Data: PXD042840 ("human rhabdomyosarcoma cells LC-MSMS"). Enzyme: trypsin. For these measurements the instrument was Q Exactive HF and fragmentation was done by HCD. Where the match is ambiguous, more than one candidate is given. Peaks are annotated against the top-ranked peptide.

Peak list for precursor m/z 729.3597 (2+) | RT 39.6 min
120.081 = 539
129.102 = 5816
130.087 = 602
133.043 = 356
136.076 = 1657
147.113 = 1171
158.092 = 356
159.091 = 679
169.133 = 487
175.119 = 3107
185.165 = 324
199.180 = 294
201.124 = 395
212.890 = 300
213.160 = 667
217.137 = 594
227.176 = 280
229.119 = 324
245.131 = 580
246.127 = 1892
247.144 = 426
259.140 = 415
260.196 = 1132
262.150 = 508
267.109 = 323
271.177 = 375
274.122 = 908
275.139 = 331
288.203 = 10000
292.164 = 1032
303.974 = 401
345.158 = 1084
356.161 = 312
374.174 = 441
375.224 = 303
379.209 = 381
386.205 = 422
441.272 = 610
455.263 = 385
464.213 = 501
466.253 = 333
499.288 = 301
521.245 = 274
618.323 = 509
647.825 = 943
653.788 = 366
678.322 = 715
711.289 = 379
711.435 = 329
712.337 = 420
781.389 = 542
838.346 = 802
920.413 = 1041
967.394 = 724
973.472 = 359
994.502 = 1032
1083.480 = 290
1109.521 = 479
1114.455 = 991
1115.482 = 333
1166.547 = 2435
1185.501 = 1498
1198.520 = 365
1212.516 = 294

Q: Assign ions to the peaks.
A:
147.113  y1 +K
260.196  y2 +L
375.224  y3 +D
618.323  y5 +GW
781.389  y6 +Y
994.502  y9 +GGV
1109.521  y10 +N(deam)
1166.547  y11 +G
647.825  y12^2 +K
292.164  b2 +YK
464.213  b4 +GN(deam)
1083.480  b10
1198.520  b11 +D
129.102  y1-H2O
130.087  y1-NH3
275.139  b2-NH3
136.076  Imm-Y
159.091  Imm-W

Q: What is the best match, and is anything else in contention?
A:
1. YKGN(deam)GGVYGWDLK	very strong

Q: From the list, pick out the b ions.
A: b2, b4, b10 and b11.